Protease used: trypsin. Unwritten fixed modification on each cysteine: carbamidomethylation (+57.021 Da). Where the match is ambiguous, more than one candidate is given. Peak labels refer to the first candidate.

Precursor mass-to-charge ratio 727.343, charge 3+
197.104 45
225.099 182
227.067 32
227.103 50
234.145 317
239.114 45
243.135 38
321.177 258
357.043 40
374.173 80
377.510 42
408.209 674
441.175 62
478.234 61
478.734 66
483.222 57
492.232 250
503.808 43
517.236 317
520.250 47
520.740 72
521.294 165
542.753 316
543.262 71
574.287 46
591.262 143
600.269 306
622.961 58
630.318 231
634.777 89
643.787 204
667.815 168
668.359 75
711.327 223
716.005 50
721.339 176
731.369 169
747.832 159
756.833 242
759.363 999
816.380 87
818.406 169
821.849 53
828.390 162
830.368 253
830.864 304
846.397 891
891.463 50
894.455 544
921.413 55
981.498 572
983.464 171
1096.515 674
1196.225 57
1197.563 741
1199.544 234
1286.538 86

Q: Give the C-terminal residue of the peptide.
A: Lysine, K.

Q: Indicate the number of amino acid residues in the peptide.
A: Peptide length = 20 residues.

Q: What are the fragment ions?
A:
197.104: int. SH-28
225.099: int. SH
227.103: int. PE
234.145: y2
239.114: int. HT
243.135: int. EL
321.177: y3
374.173: int. PEF
408.209: y4
441.175: int. SHTD
483.222: b9-18(2+)
492.232: b9(2+)
517.236: b5
521.294: y5
542.753: b10(2+)
574.287: int. PEFIS
591.262: b11-18(2+)
600.269: b11(2+)
630.318: b6
634.777: b12-18(2+)
643.787: b12(2+)
667.815: y12(2+)
668.359: y6
711.327: y13(2+)
721.339: parent-18(3+)
731.369: a7
747.832: b14-18(2+)
756.833: b14(2+)
759.363: b7
818.406: a8
821.849: b15-17(2+)
828.390: b8-18
830.368: b15(2+)
830.864: b15(2+) isotope
846.397: b8
894.455: y8
921.413: b17-18(2+)
981.498: y9
983.464: b9
1096.515: y10
1197.563: y11

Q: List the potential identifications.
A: RSSGELESHTDSPEFISSSK (99%)

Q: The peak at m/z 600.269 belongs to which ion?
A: m/z 600.269 is identified as b11(2+), representing the first 11 residues (RSSGELESHTD), charge 2+.